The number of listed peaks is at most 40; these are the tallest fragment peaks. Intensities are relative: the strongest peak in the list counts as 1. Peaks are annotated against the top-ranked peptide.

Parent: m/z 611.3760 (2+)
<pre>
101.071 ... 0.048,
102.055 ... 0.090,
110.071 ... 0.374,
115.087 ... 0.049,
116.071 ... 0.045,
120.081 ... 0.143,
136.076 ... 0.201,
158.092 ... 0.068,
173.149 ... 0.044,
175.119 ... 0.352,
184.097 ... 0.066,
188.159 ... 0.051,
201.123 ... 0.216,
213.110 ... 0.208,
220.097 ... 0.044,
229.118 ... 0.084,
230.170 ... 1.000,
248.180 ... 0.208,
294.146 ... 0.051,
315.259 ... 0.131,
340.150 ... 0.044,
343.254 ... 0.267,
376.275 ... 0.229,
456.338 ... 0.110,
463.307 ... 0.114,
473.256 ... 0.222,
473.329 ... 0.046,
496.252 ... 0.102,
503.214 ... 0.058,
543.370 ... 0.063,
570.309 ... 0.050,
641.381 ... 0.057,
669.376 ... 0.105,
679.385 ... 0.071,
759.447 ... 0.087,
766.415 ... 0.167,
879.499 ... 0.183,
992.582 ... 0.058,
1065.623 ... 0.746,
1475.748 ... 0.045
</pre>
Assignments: 102.055: Imm-E; 230.170: whole tag; 315.259: a1; 343.254: b1; 376.275: y1; 456.338: b2; 463.307: y2; 543.370: b3; 679.385: y4; 759.447: b5; 766.415: y5; 879.499: y6
Top candidate: [TMT6plex]-LLSSESK[TMT6plex] 98%
Calculated monoisotopic mass: 1220.7382 Da
Error: -0.6 ppm
Explained intensity: 40%
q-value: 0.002
Source protein: TBC1 domain family member 1 (TBC1D1, Q86TI0)
Taxon: Homo sapiens
Order not shown by the fragments: S4-E5

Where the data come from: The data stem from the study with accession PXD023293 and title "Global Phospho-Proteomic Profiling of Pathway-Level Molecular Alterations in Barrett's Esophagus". The specimen is from Homo sapiens. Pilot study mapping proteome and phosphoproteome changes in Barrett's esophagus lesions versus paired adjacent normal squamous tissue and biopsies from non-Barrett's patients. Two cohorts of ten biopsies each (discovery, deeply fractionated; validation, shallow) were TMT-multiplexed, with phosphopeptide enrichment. Conditions of this sample: material: esophageal biopsy; multiplexed: Barrett's esophagus, paired adjacent normal and non-Barrett's control biopsies. Digestion enzyme: trypsin. Note that the instrument was Q Exactive HF-X. These are deconvoluted peaks, so an ion of higher charge, the precursor included, can appear at its 1+ m/z.